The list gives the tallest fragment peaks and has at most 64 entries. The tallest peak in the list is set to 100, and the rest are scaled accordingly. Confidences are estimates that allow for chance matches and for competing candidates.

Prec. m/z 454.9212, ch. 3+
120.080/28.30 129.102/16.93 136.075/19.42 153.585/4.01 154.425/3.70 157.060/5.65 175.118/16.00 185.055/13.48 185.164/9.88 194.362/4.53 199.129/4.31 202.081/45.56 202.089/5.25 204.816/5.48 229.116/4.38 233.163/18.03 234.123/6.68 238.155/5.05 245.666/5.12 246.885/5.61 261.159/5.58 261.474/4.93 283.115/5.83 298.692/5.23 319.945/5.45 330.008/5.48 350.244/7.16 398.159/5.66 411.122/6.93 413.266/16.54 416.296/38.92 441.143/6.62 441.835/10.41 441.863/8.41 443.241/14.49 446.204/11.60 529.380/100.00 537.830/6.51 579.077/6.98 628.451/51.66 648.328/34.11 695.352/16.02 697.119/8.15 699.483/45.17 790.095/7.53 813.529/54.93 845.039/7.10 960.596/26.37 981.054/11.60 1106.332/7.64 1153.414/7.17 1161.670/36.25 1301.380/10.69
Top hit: SNSNFNAVILKR
P(correct): 99%
Formula: C59H99N19O18
Theoretical neutral mass: 1361.7415 Da
Precursor error: +0.2 ppm
Share of listed intensity explained: 56%
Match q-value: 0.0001
Neutral mass: 1361.742 Da
Fragment annotation:
- imm. F, 120.080
- y(1)+, 175.118
- b(2)-NH3+, 185.055
- b(2)+, 202.081
- y(6)++, 350.244
- y(3)+, 416.296
- y(4)+, 529.380
- y(5)+, 628.451
- y(6)+, 699.483
- y(7)+, 813.529
- y(8)+, 960.596
- y(10)+, 1161.670

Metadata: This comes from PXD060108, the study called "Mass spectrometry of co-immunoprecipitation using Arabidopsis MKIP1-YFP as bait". The sample derives from Arabidopsis thaliana. Recorded for this sample: strain: Col-0; extract: anti-YFP co-immunoprecipitate. Enzymatic digestion was performed using trypsin. MS instrument: Q Exactive. Charge deconvolution was applied to those fragments whose charge was readable.